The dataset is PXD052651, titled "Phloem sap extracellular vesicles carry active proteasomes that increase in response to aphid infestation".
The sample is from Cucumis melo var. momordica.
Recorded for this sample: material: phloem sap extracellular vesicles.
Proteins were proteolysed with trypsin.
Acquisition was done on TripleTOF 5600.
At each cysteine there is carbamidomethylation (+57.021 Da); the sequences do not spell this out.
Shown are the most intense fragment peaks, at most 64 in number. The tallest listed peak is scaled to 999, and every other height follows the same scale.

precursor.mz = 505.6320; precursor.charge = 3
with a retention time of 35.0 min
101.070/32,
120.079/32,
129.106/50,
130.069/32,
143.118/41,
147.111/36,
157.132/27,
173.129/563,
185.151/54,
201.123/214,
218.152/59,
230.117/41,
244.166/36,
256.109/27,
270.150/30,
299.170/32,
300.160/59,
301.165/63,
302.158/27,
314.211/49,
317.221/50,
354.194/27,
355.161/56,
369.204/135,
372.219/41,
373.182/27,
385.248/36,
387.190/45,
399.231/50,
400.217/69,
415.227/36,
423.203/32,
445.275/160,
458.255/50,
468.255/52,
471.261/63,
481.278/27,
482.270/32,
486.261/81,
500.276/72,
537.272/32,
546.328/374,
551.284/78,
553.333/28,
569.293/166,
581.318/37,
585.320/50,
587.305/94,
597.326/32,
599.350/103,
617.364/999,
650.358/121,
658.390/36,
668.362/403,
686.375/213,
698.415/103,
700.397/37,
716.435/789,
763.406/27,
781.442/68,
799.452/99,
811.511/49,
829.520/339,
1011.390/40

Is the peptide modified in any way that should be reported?
No, there is none to report.

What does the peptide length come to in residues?
It contains 16 residues.

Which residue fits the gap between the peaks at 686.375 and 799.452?
Gap: 113.077 | Match: leucine or isoleucine (L/I) | Residue mass: 113.084

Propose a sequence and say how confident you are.
TVLADSVIVATGAVAK
Probability correct: 0.99

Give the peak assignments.
147.111 is y1 | 173.129 is a2 | 201.123 is b2 | 218.152 is y2 | 230.117 is ATG internal | 300.160 is LAD internal | 314.211 is b3 | 317.221 is y3 | 385.248 is b4 | 387.190 is LADS internal | 445.275 is y5 | 482.270 is b5-H2O | 500.276 is b5 | 546.328 is y6 | 569.293 is b6-H2O | 587.305 is b6 | 599.350 is y7-H2O | 617.364 is y7 | 668.362 is b7-H2O | 686.375 is b7 | 698.415 is y8-H2O | 716.435 is y8 | 781.442 is b8-H2O | 799.452 is b8 | 811.511 is y9-H2O | 829.520 is y9

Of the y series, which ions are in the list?
y1, y2, y3, y5, y6, y7, y8 and y9.